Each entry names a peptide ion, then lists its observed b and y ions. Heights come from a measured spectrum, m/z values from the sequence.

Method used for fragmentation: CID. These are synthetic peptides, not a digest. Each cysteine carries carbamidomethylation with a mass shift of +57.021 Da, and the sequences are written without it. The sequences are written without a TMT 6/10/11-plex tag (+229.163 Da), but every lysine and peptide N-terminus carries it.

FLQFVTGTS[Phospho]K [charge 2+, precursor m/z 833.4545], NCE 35
376.276	80	y1
377.239	47	b1
490.323	41	b2
524.768	3	y7++
543.274	7	y2
588.797	4	y8++
618.381	71	b3
644.322	4	y3
701.343	30	y4
765.450	69	b4
802.391	58	y5
864.518	100	b5
901.459	20	y6
965.566	67	b6
1022.587	21	b7
1048.528	24	y7
1123.635	21	b8
1176.586	3	y8
1289.670	16	y9
1290.633	7	b9

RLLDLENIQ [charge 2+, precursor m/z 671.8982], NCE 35
260.160	4	y2
364.237	20	b4++
374.203	2	y3
386.271	3	b1
420.779	4	b5++
485.300	23	b6++
499.355	2	b2
542.322	77	b7++
598.864	100	b8++
612.439	10	b3
616.330	15	y5
727.466	47	b4
840.550	6	b5
969.593	13	b6
1083.636	24	b7
1196.720	17	b8

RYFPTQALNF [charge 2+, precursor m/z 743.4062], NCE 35
280.129	2	y2
386.271	2	b1
447.755	1	b5++
511.785	16	b6++
547.303	30	b7++
549.335	3	b2
603.845	31	b8++
660.867	100	b9++
693.357	2	y6
696.403	11	b3
790.409	3	y7
894.503	2	b5
937.478	1	y8
1022.562	5	b6
1093.599	7	b7
1206.683	10	b8

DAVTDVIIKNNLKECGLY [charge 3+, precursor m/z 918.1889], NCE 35
345.197	28	b1
416.234	18	b2
512.217	2	y4
515.303	21	b3
616.350	9	b4
641.260	4	y5
670.348	4	y9++
707.440	37	b9++
731.377	95	b5
764.461	30	b10++
821.482	47	b11++
830.446	39	b6
848.976	100	y10++
878.024	23	b12++
905.518	18	y11++
943.530	32	b7
962.061	7	y12++
998.518	26	y6
1011.595	88	y13++
1056.614	25	b8
1069.108	11	y14++
1111.602	26	y7
1119.632	37	y15++
1121.175	16	b14++
1169.166	18	y16++
1201.190	4	b15++
1204.685	32	y17++
1225.645	14	y8
1229.701	2	b16++
1339.688	21	y9
1413.872	2	b9
1696.946	7	y10
1810.030	4	y11

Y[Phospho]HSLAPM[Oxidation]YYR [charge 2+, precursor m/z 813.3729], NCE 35
338.182	4	y2
408.689	1	y6++
441.210	2	b5++
473.200	14	b1
501.246	10	y3
563.254	2	b7++
610.259	11	b2
644.785	2	b8++
648.281	1	y4
697.291	3	b3
726.317	7	b9++
745.334	60	y5
881.412	100	b5
929.455	6	y7
978.465	1	b6
1016.487	10	y8
1125.500	4	b7
1153.546	12	y9
1288.563	3	b8
1451.627	8	b9

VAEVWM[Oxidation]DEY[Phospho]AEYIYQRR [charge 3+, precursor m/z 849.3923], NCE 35
311.675	35	y4++
329.239	36	b1
331.220	14	y2
368.217	28	y5++
400.276	20	b2
449.748	64	y6++
459.279	16	y3
514.270	29	y7++
529.318	49	b3
549.788	25	y8++
622.342	47	y4
628.387	52	b4
671.303	43	y9++
735.426	73	y5
793.338	35	y11++
814.466	100	b5
866.855	5	y12++
898.489	30	y6
959.895	13	y13++
961.501	37	b6
1009.429	26	y14++
1027.532	7	y7
1073.951	7	y15++
1076.528	66	b7
1098.569	5	y8
1109.469	44	y16++
1186.529	40	b16++
1205.571	20	b8
1341.599	5	y9
1448.601	11	b9
1470.641	6	y10
1519.638	2	b10
1585.668	10	y11
1648.680	5	b11
1924.828	4	b13

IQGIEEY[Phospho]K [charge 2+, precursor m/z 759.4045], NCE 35
343.254	68	b1
376.276	39	y1
439.199	2	y4++
471.313	77	b2
495.741	1	y5++
528.334	46	b3
588.281	5	y7++
619.305	62	y2
641.418	93	b4
748.348	17	y3
770.461	59	b5
877.391	10	y4
899.504	54	b6
990.475	26	y5
1047.496	100	y6
1142.533	21	b7
1175.555	3	y7

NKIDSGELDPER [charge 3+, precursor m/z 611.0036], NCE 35
175.119	1	y1
401.214	36	y3
465.295	15	b4++
658.385	3	b8++
715.898	100	b9++
828.946	6	b11++
902.421	3	y8

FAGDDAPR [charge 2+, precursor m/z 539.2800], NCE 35
175.119	7	y1
272.172	4	y2
343.209	71	y3
377.239	6	b1
448.276	4	b2
458.236	42	y4
505.297	2	b3
620.324	57	b4
630.284	3	y6
701.321	7	y7
735.351	100	b5
806.388	15	b6
903.441	2	b7

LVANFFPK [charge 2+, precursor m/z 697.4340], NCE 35
343.254	33	b1
376.276	22	y1
441.258	3	y5++
442.323	36	b2
473.328	100	y2
513.360	21	b3
620.397	32	y3
627.403	29	b4
767.465	18	y4
774.471	40	b5
881.508	26	y5
921.540	54	b6
952.545	38	y6
1018.592	3	b7
1051.614	30	y7